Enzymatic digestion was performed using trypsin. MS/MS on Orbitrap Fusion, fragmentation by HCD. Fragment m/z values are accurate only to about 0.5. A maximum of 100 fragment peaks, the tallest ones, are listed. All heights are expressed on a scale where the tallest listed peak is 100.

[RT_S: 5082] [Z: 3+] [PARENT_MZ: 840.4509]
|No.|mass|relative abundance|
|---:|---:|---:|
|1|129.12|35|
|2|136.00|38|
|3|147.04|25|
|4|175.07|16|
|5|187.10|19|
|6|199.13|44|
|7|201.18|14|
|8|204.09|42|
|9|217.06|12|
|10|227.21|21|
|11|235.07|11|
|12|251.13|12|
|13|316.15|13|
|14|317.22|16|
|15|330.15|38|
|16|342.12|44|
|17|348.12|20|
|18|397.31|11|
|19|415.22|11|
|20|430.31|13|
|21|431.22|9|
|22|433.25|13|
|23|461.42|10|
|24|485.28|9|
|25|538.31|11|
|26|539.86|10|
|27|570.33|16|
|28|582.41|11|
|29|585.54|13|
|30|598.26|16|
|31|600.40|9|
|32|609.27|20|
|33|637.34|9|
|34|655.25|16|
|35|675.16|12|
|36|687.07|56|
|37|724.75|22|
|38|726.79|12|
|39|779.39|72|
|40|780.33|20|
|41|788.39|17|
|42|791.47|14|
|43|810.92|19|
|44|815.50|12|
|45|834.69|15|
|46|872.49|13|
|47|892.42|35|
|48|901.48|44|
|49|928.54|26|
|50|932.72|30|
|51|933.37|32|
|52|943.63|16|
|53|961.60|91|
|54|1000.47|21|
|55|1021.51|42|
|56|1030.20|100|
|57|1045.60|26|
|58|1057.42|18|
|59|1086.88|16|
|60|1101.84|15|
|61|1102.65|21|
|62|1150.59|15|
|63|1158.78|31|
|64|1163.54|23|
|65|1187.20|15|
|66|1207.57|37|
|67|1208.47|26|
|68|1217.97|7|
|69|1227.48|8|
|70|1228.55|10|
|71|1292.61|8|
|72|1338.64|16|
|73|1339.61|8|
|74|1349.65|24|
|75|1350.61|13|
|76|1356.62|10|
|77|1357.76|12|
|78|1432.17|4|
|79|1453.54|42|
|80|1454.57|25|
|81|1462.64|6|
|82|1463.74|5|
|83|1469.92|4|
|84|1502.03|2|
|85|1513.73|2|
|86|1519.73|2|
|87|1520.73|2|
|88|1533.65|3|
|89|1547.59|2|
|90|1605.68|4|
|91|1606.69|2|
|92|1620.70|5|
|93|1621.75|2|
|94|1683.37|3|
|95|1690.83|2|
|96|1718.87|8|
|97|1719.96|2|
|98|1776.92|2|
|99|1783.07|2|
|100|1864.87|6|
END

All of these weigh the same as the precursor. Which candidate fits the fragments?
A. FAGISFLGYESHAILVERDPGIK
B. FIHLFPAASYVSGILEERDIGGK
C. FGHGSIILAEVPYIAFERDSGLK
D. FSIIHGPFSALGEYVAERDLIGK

D. b and y ions matched in the spectrum: 8 for A, 8 for B, 6 for C and 34 for D.

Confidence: 99%
Assigned peaks: 129.12 is y1-H2O; 136.00 is immonium Y; 147.04 is y1; 187.10 is y2-NH3; 204.09 is y2; 217.06 is b2-H2O; 235.07 is b2; 317.22 is y3; 330.15 is b3-H2O; 348.12 is b3; 430.31 is y4; 433.25 is a4; 570.33 is a5; 582.41 is y10++; 598.26 is b5; 637.34 is b6-H2O; 655.25 is b6; 675.16 is y12++; 687.07 is y19+++; 724.75 is y20+++; 791.47 is y22+++; 810.92 is y15++; 834.69 is prec-H2O+++; 901.48 is y8; 933.37 is y17++; 961.60 is y18++; 1000.47 is y9; 1030.20 is y19++; 1045.60 is b19++; 1057.42 is b10; 1086.88 is y20++; 1158.78 is b21++; 1163.54 is y10; 1187.20 is b22++; 1227.48 is b12; 1292.61 is y11; 1338.64 is b13-H2O; 1339.61 is b13-H2O 13C; 1349.65 is y12; 1350.61 is y12 13C; 1356.62 is b13; 1462.64 is y13; 1463.74 is y13 13C; 1519.73 is b14; 1533.65 is y14; 1620.70 is y15; 1621.75 is y15 13C; 1864.87 is y17